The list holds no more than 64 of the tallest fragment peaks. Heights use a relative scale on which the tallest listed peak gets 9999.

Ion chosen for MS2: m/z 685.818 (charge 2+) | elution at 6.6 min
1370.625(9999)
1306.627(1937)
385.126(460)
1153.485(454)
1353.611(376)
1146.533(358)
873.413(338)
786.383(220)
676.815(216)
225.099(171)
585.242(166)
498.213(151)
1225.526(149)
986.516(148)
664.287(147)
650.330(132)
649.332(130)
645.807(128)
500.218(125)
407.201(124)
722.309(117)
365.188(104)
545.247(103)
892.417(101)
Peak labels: b2 225.10, y3 365.19, b3 385.13, b4 498.21, b5 585.24, y6 649.33, p-H2O++ 676.82, b6 722.31, y7 786.38, y8 873.41, b8 892.42, y9 986.52, y10 1146.53, b10 1153.49, p 1370.63
Possible sequences:
* SHC(+57.02)ISHGINM(+15.99)AK: 99%
PTMs: carbamidomethylation on C3 and oxidation on M10
Chemical formula: C55H91N19O18S2
Theoretical neutral mass: 1369.6231 Da
Share of listed intensity explained: 80%
Bond coverage: 8 of 11
Protein match: Pyruvate flavodoxin/ferredoxin oxidoreductase domain protein (Amuc_0799, B2UQ98)
Neutral mass: 1369.621 Da
Termini: one end was not made by the enzyme

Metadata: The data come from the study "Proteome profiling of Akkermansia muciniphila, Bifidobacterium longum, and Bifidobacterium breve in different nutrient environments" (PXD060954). Source organism: Akkermansia muciniphila ATCC BAA-835. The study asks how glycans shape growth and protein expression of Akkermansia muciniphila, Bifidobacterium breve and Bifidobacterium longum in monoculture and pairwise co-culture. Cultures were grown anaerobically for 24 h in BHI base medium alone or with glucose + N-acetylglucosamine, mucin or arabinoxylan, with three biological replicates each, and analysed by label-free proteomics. Sample details: strain: ATCC BAA-835; treatment: monoculture; medium: BHI base medium; material: cell pellet; time: 24 h. Enzyme used for proteolysis: trypsin. Mass spectrometer used: timsTOF Pro.